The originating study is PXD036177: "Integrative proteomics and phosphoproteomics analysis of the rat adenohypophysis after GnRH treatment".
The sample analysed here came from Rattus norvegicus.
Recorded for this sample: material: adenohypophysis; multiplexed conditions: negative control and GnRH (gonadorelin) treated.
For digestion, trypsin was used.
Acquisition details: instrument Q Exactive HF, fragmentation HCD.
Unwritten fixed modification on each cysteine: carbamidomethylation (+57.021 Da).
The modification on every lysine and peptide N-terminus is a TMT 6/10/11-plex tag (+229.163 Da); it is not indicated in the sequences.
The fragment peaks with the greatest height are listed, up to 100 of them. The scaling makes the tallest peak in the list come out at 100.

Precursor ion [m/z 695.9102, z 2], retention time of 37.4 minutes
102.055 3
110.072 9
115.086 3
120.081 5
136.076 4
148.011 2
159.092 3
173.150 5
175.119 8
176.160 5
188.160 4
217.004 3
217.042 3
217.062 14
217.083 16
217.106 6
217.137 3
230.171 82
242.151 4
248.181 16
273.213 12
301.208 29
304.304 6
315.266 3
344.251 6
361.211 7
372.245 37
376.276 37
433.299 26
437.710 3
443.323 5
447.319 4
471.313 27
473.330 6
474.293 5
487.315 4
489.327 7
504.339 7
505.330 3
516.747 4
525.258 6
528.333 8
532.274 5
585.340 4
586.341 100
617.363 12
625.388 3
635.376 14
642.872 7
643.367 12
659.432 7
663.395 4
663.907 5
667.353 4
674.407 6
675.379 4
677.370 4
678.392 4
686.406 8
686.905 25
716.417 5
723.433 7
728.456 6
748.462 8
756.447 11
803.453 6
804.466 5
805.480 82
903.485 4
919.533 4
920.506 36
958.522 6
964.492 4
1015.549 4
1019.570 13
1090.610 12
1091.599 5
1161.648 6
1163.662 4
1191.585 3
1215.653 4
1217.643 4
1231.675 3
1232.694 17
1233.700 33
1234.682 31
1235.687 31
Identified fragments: {"b(4)": 586.341, "y(5)": 805.480, "intact tag": 230.171, "y(1)": 376.276, "y(6)": 920.506, "b(1)": 301.208, "b(3)": 471.313, "parent-H2O^2": 686.905, "a(1)": 273.213, "b(5)": 643.367, "y(8)": 1090.610, "y(4)": 748.462, "a(3)": 443.323, "b(8)": 1015.549, "y(6)-NH3": 903.485, "Imm-E": 102.055}
Interpretation: AGLDGSERK, probability 90%
Modifications: only the fixed ones
Molecular formula: C53[13C]8H105N15[15N]2O19
Monoisotopic mass: 1389.7982 Da
Matched intensity: 46%
Bond coverage: 5 of 8
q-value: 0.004
Protein's organism: Rattus norvegicus
Residues the ladder does not order: G2-L3, S6-R8